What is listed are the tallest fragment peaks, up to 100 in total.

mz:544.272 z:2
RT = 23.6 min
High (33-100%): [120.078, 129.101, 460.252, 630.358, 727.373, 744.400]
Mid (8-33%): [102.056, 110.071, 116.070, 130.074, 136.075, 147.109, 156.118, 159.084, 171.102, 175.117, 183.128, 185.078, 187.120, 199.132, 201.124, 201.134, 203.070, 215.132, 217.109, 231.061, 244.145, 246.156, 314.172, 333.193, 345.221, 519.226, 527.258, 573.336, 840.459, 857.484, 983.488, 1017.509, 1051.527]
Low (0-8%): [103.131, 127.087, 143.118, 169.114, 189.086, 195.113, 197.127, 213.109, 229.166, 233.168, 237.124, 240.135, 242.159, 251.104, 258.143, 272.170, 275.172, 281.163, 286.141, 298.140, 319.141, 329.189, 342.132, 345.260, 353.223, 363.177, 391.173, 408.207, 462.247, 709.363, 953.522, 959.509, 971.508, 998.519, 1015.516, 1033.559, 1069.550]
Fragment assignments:
y1	175.117
y2	246.156
y3	345.221
y4	460.252
y5	573.336
y6	630.358
y7	744.400
y8	857.484
b2	231.061
y7-NH3	727.373
y8-NH3	840.459
int. GLD	286.141
Matches:
1) DDLNGLDVAR [firm, 99%]
Molecular formula: C44H74N14O18 | Calculated mass: 1086.5306 Da | Share of listed intensity explained: 35% | Cleavages seen: 8 of 9 | Measured neutral mass: 1086.529 Da | Order not fixed by the main ion series: none

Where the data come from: Proteolytic enzyme: trypsin.